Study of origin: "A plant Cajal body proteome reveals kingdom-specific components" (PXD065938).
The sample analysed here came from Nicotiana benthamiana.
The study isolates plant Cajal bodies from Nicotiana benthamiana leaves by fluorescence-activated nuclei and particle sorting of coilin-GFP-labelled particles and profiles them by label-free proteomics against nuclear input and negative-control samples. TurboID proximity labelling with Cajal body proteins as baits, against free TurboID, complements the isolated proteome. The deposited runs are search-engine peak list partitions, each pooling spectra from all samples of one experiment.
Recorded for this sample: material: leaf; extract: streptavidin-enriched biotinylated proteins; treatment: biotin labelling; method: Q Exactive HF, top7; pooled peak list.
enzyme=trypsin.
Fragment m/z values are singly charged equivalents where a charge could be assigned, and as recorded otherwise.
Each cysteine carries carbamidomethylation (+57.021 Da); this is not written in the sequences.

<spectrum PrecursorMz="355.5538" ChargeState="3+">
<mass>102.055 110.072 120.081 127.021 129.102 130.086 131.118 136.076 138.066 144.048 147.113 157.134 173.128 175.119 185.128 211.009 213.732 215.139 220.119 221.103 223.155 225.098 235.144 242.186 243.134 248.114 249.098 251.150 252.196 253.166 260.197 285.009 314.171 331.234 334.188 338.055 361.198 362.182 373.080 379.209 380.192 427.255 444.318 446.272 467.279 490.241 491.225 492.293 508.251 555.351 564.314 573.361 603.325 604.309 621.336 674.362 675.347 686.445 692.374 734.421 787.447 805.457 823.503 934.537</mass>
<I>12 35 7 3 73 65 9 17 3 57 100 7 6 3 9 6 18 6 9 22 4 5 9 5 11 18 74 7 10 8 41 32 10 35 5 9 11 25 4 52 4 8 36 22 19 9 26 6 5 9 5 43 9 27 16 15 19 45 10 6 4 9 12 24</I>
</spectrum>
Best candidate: LQHIELALK
Conf.: confident
Calculated mass: 1063.6390 Da
Error: +0.6 ppm
Bond coverage: 7 of 8
Neutral mass: 1063.640 Da
Fragment annotation:
y1: 147.113
y1-H2O: 129.102
y1-NH3: 130.086
b3: 379.209
y6: 686.445
y5: 573.361
y2: 260.197
y4: 444.318
y3: 331.234
immonium H: 110.072
b5-NH3: 604.309
b3-NH3: 362.182
y8-NH3: 934.537
y8-H2O(2+): 467.279
b5: 621.336
immonium E: 102.055
y7: 823.503
b3-H2O: 361.198
int(IE): 243.134
int(ELA): 314.171
b7: 805.457
b5-H2O: 603.325
y5-H2O: 555.351
int(LA): 185.128
int(IELA): 427.255
int(HI): 251.150
int(LA-CO): 157.134
b4: 492.293
int(IE-CO): 215.139
b6: 734.421
y2-H2O: 242.186
int(QHIE): 508.251
int(HIE): 380.192
b7-H2O: 787.447
int(HI-CO): 223.155